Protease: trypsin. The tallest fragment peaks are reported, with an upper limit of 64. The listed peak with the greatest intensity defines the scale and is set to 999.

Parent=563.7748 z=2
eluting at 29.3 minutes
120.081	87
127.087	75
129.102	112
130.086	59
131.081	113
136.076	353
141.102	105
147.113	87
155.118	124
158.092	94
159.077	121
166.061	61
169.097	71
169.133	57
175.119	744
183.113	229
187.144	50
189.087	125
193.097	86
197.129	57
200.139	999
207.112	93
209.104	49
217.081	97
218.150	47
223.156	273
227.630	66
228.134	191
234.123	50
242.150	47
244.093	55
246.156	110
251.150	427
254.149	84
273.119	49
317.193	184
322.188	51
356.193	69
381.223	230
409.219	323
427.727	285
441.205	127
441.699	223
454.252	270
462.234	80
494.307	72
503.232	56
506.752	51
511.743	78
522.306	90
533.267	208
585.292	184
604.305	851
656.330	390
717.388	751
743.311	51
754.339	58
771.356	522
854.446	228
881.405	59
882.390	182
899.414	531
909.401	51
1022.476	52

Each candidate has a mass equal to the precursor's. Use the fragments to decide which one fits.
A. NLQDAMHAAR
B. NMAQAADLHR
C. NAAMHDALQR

NLQDAMHAAR, option A. Totals of matched b and y ions: 11 for A, 2 for B and 2 for C.

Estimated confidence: 99%
What each peak is:
175.119	y1
246.156	y2
317.193	y3
454.252	y4
585.292	y5
656.330	y6
771.356	y7
899.414	y8
506.752	y9^2
228.134	b2
356.193	b3
158.092	y1-17
882.390	y8-17
441.699	y8-17^2
200.139	a2
209.104	internal-HA
242.150	internal-LQ
244.093	internal-QD